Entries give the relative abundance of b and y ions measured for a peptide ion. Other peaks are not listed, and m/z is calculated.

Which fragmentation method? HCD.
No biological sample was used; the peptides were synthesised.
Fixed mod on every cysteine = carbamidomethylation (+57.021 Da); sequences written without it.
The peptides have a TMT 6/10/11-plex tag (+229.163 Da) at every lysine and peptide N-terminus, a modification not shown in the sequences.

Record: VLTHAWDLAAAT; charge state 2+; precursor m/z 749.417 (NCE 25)
469.28 : 60 [b6++]
526.79 : 480 [b7++]
583.33 : 549 [b8++]
618.85 : 999 [b9++]
654.37 : 989 [b10++]
680.43 : 30 [b4]
689.89 : 390 [b11++]
751.47 : 50 [b5]
937.55 : 20 [b6]
1052.57 : 20 [b7]
1165.66 : 10 [b8]
1236.69 : 10 [b9]

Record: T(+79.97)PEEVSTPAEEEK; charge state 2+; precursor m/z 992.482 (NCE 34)
376.28 : 340 [y1]
411.18 : 999 [b1]
466.25 : 20 [y6++]
505.32 : 240 [y2]
634.36 : 210 [y3]
637.28 : 50 [b3]
763.40 : 100 [y4]
766.32 : 90 [b4]
787.39 : 20 [y12++]
834.44 : 50 [y5]
865.39 : 60 [b5]
931.49 : 849 [y6]
1032.54 : 160 [y7]
1119.57 : 300 [y8]
1218.64 : 140 [y9]
1347.68 : 70 [y10]
1476.73 : 30 [y11]
1573.78 : 470 [y12]

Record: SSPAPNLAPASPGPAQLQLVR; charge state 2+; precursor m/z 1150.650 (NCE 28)
175.12 : 150 [y1]
317.20 : 70 [b1]
387.27 : 60 [y3]
404.23 : 360 [b2]
515.33 : 50 [y4]
572.32 : 509 [b4]
628.41 : 40 [y5]
756.47 : 40 [y6]
783.42 : 130 [b6]
864.99 : 80 [y17++]
896.50 : 310 [b7]
949.04 : 180 [y19++]
967.54 : 999 [b8]
981.58 : 40 [y9]
992.55 : 90 [y20++]
1078.64 : 340 [y10]
1135.63 : 210 [b10]
1165.67 : 160 [y11]
1222.66 : 240 [b11]
1236.71 : 30 [y12]
1333.76 : 979 [y13]
1404.80 : 240 [y14]
1517.88 : 50 [y15]
1728.98 : 150 [y17]
1897.07 : 50 [y19]

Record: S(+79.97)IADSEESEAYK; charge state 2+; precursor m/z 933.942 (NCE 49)
376.28 : 999 [y1]
397.17 : 410 [b1]
539.34 : 340 [y2]
610.38 : 280 [y3]
826.45 : 50 [y5]

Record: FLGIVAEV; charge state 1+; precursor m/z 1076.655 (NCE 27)
377.24 : 200 [b1]
490.32 : 350 [b2]
547.34 : 260 [b3]
660.43 : 869 [b4]
700.42 : 40 [y7]
759.50 : 999 [b5]
830.53 : 629 [b6]
959.58 : 719 [b7]

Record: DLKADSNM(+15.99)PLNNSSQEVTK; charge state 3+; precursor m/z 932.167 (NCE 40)
345.20 : 300 [b1]
376.28 : 519 [y1]
408.27 : 60 [b3++]
443.79 : 40 [b4++]
458.28 : 80 [b2]
477.32 : 749 [y2]
501.31 : 889 [b5++]
544.82 : 140 [b6++]
576.39 : 450 [y3]
601.84 : 999 [b7++]
675.36 : 240 [b8++]
705.43 : 310 [y4]
723.89 : 30 [b9++]
780.43 : 20 [b10++]
815.54 : 140 [b3]
833.49 : 150 [y5]
886.58 : 60 [b4]
920.53 : 250 [y6]
1001.60 : 240 [b5]
1007.56 : 200 [y7]
1045.53 : 50 [b15++]
1088.64 : 60 [b6]
1121.60 : 120 [y8]
1202.68 : 380 [b7]
1235.64 : 140 [y9]
1349.71 : 40 [b8]
1445.78 : 40 [y11]
1446.77 : 40 [b9]

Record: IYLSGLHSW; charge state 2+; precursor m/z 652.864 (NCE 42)
205.10 : 80 [y1]
292.13 : 40 [y2]
343.25 : 310 [b1]
429.19 : 40 [y3]
506.32 : 330 [b2]
550.82 : 20 [b8++]
619.40 : 240 [b3]
706.43 : 310 [b4]
763.46 : 999 [b5]
876.54 : 330 [b6]

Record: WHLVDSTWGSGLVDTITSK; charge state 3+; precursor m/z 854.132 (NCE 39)
277.16 : 50 [b2++]
333.70 : 150 [b3++]
376.28 : 519 [y1]
383.23 : 90 [b4++]
416.25 : 110 [b1]
440.75 : 300 [b5++]
463.31 : 440 [y2]
484.26 : 120 [b6++]
534.79 : 120 [b7++]
553.31 : 350 [b2]
564.36 : 999 [y3]
627.83 : 60 [b8++]
656.34 : 90 [b9++]
666.39 : 270 [b3]
677.44 : 270 [y4]
699.85 : 60 [b10++]
728.36 : 110 [b11++]
765.46 : 220 [b4]
778.49 : 280 [y5]
880.49 : 260 [b5]
893.51 : 440 [y6]
967.52 : 80 [b6]
992.58 : 170 [y7]
1068.57 : 120 [b7]
1162.69 : 50 [y9]
1254.65 : 30 [b8]

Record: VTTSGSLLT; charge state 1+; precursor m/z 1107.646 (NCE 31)
329.24 : 450 [b1]
430.29 : 330 [b2]
531.33 : 320 [b3]
618.37 : 310 [b4]
675.39 : 310 [b5]
762.42 : 999 [b6]
779.41 : 10 [y8]
875.50 : 949 [b7]
988.59 : 729 [b8]